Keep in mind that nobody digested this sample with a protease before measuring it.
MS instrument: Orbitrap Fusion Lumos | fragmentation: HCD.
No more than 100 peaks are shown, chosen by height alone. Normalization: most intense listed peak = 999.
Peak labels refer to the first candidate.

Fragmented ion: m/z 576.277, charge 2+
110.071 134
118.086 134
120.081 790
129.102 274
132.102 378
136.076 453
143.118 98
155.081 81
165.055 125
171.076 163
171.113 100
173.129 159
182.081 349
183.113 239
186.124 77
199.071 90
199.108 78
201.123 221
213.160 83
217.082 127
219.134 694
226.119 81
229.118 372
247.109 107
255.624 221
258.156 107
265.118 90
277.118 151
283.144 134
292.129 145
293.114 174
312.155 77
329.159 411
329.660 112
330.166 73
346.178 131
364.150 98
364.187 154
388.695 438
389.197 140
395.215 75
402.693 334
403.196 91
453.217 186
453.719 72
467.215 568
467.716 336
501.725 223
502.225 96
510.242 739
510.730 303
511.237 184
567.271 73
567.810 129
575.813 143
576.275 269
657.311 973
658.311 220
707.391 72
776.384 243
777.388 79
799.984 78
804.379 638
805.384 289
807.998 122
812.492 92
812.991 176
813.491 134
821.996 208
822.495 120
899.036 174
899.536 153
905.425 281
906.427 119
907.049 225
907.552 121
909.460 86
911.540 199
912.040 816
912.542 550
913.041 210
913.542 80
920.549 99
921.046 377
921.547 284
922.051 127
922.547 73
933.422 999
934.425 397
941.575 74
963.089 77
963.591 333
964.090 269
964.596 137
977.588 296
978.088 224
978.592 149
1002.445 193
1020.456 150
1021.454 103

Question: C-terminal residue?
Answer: Leucine or isoleucine, symbol L/I.

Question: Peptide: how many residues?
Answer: Residue count: 9.

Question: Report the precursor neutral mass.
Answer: Applying (m/z − 1.00728) × 2 yields 1150.539 Da.

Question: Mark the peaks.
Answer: [(110.07, "H immonium"), (120.08, "F immonium"), (132.10, "y1"), (199.07, "int. ES-H2O"), (201.12, "y2-H2O"), (217.08, "int. ES"), (219.13, "y2"), (247.11, "b4-NH3^2+"), (255.62, "b4^2+"), (258.16, "b2"), (277.12, "int. FE"), (329.16, "b5^2+"), (329.66, "b5^2+ isotope"), (330.17, "y3-H2O"), (364.15, "int. FES"), (395.22, "b3"), (402.69, "b6^2+"), (403.20, "b6^2+ isotope"), (467.22, "b7^2+"), (467.72, "b7^2+ isotope"), (501.73, "b8-H2O^2+"), (502.23, "b8-H2O^2+ isotope"), (510.24, "b4"), (510.73, "b8^2+"), (567.27, "parent-H2O^2+"), (576.28, "parent^2+"), (657.31, "b5"), (658.31, "b5 isotope"), (776.38, "a6"), (777.39, "a6 isotope"), (804.38, "b6"), (805.38, "b6 isotope"), (905.43, "a7"), (906.43, "a7 isotope"), (933.42, "b7"), (934.43, "b7 isotope"), (1002.45, "b8-H2O"), (1020.46, "b8"), (1021.45, "b8 isotope")]

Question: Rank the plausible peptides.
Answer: TRHDFFESL (prob. 99%)

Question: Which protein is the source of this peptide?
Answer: Intermembrane lipid transfer protein VPS13D (VPS13D, Q5THJ4), residues 1471 to 1479.

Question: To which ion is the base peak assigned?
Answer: Peak m/z 933.422 -> b7: the first 7 residues (TRHDFFE), charge 1+.

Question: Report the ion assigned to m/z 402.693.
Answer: The ion b6^2+ gives the peak at m/z 402.693; it corresponds to the first 6 residues (TRHDFF), charge 2+.